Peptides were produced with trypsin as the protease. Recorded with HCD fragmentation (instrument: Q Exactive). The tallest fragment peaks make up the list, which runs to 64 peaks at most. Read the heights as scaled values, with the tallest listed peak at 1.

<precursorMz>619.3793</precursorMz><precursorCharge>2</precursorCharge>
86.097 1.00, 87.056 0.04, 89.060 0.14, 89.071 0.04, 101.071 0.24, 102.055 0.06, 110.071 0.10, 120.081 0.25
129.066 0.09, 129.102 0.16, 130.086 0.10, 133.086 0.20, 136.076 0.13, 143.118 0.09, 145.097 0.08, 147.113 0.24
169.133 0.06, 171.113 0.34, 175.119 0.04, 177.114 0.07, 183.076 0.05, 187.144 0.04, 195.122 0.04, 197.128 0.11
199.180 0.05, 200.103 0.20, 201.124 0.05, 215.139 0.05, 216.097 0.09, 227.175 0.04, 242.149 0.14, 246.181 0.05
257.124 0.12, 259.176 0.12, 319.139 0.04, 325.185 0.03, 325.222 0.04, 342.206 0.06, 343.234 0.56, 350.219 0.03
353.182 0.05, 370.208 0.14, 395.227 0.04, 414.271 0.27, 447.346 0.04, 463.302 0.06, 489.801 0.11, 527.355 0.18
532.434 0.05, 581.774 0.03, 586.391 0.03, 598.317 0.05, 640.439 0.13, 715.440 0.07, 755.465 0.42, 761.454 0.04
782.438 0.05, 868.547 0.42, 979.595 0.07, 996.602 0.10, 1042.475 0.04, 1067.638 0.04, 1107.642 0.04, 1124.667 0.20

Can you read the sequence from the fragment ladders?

Precursor m/z 619.3793, charge 2+, neutral mass 1236.744 Da.

The y series is read from the C-terminus and starts from water plus a proton (19.018):
y1 147.113: +128.095 = K
y2 246.181: +99.068 = V
y3 343.234: +97.053 = P
y4 414.271: +71.037 = A
y5 527.355: +113.084 = L/I
y6 640.439: +113.084 = L/I
y7 755.465: +115.026 = D
y8 868.547: +113.082 = L/I
y9 996.602: +128.055 = Q
y10 1067.638: +71.036 = A
y11 1124.667: +57.029 = G
Delta mass, final y ion to intact peptide (MH+): 113.08 = L/I

b series (read from the N-terminus; start 1.007, a proton):
b2 171.113: +170.106 = a gap, perhaps A + V, or G + L/I
b3 242.149: +71.036 = A
b4 370.208: +128.059 = Q
b6 598.317: +228.109 = a gap, perhaps D + L/I, or E + V, or M + P

The assignment is LGAQLDILAPVK, and calculation gives its mass as 1236.744 Da. These steps cannot tell L from I.

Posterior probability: 99%
Peak assignments: {"86.097": "imm(L/I)", "101.071": "imm(Q)", "129.066": "internal GA", "129.102": "y1-18", "130.086": "y1-17", "143.118": "a2", "147.113": "y1", "169.133": "internal PV-28", "171.113": "b2", "197.128": "internal PV", "199.180": "internal IL-28", "200.103": "internal AQ", "227.175": "internal IL", "242.149": "b3", "246.181": "y2", "257.124": "internal GAQ", "325.222": "y3-18", "343.234": "y3", "353.182": "b4-17", "370.208": "b4", "414.271": "y4", "489.801": "y9-18^2", "527.355": "y5", "598.317": "b6", "640.439": "y6", "755.465": "y7", "868.547": "y8", "996.602": "y9", "1067.638": "y10", "1107.642": "y11-17", "1124.667": "y11"}